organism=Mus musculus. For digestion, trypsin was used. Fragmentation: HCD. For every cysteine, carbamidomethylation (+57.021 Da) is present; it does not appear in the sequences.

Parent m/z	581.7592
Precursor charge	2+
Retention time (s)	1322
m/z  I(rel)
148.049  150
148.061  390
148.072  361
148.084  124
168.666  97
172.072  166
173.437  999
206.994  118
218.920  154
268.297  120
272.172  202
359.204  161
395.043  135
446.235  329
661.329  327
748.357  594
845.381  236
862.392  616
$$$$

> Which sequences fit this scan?
  DGQNSSQSSPR, probability 0.99

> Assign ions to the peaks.
272.172 [y2], 359.204 [y3], 446.235 [y4], 661.329 [y6], 748.357 [y7], 845.381 [y8-NH3], 862.392 [y8]

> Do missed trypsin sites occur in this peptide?
Missed cleavages: none.

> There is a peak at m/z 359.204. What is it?
m/z 359.204 corresponds to y3, i.e. the last 3 residues (SPR), charge 1+.

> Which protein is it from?
F-actin-uncapping protein LRRC16A (Carmil1, Q6EDY6), residues 1315 to 1325.

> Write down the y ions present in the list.
y2, y3, y4, y6, y7 and y8.